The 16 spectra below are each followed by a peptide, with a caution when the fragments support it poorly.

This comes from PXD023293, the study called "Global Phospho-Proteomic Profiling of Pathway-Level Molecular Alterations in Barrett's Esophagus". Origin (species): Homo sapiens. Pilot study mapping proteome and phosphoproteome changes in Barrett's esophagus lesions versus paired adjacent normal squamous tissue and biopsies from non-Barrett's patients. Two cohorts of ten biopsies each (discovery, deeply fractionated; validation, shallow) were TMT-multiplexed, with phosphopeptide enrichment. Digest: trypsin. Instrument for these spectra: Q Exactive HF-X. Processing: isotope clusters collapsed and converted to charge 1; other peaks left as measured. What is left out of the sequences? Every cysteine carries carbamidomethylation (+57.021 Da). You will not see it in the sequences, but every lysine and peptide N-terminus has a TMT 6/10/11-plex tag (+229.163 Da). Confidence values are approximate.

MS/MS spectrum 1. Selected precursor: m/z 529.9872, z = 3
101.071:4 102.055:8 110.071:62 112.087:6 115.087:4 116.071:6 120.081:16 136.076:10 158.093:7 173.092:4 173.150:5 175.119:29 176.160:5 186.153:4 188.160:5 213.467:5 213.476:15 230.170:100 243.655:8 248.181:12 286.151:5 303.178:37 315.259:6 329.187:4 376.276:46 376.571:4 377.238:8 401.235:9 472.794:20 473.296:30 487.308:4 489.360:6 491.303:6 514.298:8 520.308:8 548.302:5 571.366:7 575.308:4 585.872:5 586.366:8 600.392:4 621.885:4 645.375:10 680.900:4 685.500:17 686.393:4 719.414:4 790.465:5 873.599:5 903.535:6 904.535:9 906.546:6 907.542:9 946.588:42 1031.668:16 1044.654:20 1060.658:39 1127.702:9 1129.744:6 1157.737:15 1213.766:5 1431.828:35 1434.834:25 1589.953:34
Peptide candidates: no confident match

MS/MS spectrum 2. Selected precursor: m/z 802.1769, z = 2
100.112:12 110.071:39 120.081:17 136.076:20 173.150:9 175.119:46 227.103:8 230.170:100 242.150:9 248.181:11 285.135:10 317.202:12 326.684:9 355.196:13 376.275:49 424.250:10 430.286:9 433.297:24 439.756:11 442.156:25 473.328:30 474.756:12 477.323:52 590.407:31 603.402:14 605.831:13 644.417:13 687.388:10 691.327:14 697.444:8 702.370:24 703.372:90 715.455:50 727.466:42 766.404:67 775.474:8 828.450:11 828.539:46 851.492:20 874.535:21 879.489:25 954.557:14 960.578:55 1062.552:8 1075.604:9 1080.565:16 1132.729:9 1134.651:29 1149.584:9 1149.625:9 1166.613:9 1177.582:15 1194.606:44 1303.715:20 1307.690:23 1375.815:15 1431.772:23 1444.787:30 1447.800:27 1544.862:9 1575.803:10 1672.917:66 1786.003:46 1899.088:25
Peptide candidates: unknown

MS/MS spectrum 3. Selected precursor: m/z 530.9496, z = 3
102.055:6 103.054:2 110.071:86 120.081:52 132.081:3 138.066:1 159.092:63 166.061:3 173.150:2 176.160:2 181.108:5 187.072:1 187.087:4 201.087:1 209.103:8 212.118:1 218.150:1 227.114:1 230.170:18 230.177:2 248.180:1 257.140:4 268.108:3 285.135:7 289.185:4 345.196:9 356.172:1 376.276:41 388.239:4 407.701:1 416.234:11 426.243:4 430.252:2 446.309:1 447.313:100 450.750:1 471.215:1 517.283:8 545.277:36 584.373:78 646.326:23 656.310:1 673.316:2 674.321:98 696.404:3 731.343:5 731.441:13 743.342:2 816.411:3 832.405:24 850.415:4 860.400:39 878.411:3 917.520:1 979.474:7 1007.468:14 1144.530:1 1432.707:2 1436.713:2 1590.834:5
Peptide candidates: no peptide assigned

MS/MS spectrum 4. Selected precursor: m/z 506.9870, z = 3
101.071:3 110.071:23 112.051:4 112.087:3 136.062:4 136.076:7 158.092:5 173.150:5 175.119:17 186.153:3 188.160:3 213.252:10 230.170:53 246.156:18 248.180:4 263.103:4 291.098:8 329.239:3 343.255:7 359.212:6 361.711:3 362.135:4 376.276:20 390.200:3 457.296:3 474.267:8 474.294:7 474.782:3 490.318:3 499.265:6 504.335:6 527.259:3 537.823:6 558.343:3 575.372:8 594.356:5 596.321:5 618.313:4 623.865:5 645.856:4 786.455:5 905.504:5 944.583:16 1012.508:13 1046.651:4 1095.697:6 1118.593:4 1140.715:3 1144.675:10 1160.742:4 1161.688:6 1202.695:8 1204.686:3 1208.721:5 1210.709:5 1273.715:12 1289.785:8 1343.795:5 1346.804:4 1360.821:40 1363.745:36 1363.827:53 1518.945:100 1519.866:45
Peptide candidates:
#1 ELKDAQK (possible)
Fragment assignments: 101.071 (imm. Q), 230.170 (whole tag), 359.212 (b1), 376.276 (y1), 504.335 (y2), 558.343 (y3-NH3), 575.372 (y3), 944.583 (b4), 1160.742 (y6), 1518.945 (precursor)

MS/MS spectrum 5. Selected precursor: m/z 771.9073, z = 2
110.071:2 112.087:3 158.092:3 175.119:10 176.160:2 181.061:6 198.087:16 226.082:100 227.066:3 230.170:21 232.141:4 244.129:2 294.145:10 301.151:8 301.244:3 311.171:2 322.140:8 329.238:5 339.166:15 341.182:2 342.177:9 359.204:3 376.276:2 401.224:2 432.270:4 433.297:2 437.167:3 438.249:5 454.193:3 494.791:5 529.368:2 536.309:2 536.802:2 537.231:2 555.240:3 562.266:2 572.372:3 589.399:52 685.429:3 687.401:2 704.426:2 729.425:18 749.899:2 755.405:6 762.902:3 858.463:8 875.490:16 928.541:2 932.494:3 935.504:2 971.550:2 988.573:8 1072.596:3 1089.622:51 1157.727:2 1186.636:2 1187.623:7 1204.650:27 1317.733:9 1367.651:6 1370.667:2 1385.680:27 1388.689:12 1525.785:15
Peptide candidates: no peptide assigned

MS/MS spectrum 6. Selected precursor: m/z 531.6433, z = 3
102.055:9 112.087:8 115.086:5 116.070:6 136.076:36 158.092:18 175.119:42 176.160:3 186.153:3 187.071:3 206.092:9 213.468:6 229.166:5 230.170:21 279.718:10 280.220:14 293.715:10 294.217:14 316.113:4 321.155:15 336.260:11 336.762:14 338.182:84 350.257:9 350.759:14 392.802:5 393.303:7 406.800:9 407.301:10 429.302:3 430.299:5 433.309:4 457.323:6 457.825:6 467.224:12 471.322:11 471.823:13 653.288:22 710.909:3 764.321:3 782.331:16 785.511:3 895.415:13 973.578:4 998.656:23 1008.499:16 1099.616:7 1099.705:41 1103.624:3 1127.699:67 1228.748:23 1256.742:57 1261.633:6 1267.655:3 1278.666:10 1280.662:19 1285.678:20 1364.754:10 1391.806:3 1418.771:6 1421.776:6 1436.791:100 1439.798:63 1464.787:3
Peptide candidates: no peptide assigned

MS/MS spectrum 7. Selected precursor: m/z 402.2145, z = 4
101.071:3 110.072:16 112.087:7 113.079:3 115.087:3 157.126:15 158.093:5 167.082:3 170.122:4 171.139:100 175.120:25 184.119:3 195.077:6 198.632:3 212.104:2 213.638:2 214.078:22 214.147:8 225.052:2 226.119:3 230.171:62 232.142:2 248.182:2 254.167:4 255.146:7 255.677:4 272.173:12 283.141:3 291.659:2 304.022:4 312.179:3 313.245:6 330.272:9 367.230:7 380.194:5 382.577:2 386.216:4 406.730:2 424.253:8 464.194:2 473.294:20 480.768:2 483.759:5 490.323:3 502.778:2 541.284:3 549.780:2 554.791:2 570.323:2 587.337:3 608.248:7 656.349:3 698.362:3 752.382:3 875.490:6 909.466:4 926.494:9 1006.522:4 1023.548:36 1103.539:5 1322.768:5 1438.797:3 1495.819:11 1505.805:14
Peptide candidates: not identified

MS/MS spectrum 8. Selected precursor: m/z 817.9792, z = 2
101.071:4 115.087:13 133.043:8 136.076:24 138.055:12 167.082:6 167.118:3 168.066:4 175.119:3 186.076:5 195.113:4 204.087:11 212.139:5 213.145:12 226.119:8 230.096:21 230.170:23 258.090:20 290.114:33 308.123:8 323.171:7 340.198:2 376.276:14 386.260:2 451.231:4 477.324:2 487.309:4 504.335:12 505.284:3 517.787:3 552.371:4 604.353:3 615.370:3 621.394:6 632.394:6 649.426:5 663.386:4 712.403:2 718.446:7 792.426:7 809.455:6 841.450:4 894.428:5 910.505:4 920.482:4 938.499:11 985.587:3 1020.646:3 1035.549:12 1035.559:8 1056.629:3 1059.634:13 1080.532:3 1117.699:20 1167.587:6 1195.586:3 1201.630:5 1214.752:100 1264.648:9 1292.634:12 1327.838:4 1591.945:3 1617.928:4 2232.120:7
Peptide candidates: unidentified

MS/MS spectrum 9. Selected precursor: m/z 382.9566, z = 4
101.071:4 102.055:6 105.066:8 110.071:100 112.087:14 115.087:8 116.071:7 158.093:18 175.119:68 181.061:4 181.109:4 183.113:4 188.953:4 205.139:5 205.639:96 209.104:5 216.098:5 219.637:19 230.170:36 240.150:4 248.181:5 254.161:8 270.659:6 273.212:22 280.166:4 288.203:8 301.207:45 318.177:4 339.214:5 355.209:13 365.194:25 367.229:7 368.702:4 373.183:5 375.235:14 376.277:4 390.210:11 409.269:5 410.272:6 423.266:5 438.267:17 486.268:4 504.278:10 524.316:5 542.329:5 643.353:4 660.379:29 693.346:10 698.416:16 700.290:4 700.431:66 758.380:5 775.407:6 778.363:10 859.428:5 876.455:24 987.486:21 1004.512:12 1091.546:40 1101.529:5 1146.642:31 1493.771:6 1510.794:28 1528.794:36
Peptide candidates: unassigned

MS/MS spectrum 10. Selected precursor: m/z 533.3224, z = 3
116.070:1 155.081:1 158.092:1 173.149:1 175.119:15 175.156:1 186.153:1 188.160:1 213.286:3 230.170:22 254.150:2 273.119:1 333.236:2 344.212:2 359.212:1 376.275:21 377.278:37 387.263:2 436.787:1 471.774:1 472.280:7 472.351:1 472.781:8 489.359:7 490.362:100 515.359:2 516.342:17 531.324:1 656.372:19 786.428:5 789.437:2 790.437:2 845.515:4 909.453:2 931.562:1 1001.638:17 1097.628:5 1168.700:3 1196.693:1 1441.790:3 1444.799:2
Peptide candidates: no peptide assigned

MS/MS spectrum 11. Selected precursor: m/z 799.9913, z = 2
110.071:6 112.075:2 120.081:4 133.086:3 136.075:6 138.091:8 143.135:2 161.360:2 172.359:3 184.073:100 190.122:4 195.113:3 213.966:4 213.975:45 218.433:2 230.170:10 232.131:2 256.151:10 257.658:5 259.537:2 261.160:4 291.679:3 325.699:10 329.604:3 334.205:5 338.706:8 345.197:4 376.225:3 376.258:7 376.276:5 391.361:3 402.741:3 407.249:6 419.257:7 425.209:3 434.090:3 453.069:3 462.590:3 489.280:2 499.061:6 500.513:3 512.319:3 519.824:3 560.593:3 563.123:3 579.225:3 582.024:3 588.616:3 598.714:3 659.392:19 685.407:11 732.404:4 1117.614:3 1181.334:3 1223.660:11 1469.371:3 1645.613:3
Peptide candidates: unknown

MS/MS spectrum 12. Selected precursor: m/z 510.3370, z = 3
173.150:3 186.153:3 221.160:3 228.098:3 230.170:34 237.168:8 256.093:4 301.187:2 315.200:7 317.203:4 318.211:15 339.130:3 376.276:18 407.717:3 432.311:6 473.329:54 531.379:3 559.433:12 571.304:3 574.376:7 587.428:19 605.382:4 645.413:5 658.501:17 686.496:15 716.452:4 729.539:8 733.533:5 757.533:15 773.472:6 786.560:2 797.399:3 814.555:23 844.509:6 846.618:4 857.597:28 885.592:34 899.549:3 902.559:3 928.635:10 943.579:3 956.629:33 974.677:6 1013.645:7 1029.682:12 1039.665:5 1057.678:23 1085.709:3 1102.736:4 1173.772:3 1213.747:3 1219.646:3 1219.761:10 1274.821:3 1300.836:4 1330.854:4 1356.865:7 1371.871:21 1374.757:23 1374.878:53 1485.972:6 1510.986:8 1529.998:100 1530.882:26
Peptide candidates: no confident match

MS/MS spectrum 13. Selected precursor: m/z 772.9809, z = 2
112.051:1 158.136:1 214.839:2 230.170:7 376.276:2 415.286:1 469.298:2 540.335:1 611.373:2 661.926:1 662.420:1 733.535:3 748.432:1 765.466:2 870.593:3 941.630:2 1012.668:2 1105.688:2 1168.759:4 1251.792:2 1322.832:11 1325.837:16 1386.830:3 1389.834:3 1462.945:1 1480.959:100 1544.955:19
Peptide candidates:
#1 M[+15.9949]GVAAHKK (probable)
Modifications: oxidation on M1 | Cleavages seen: 6 of 7
Fragment assignments: 230.170 (whole tag), 376.276 (y1), 469.298 (b3-CH4SO), 540.335 (b4-CH4SO), 611.373 (b5-CH4SO), 733.535 (y2), 748.432 (b6-CH4SO), 870.593 (y3), 941.630 (y4), 1012.668 (y5), 1105.688 (b7-CH4SO), 1168.759 (y7), 1544.955 (precursor)

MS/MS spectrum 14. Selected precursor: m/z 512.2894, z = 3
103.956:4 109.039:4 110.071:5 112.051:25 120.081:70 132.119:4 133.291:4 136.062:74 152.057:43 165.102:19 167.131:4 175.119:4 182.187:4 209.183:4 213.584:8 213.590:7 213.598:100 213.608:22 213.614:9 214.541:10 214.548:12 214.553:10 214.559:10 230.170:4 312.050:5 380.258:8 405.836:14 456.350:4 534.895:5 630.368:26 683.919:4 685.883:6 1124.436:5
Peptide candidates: no reliable match

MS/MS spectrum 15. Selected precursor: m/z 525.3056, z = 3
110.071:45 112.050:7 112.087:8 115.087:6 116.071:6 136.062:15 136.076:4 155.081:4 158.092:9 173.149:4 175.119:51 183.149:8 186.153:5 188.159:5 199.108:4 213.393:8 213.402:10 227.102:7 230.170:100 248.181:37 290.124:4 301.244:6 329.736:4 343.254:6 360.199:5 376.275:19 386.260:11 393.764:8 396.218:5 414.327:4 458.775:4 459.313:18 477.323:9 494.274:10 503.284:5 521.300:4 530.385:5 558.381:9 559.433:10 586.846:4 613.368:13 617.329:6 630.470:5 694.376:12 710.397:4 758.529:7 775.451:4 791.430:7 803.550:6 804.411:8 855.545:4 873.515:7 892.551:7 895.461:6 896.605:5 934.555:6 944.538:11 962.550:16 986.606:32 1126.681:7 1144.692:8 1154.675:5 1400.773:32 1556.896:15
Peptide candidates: no confident match

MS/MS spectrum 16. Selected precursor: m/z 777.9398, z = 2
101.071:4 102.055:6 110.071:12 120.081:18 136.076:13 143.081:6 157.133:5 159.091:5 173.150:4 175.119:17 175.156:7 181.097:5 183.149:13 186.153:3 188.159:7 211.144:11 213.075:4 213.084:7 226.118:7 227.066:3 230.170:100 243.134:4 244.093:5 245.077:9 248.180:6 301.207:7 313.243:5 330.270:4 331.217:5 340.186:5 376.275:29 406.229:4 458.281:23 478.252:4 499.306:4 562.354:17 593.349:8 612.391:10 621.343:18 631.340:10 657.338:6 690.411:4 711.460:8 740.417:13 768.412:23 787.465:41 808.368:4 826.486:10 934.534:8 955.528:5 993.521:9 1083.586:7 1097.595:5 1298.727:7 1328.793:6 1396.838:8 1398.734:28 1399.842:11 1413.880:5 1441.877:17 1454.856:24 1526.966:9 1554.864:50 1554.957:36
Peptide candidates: no peptide assigned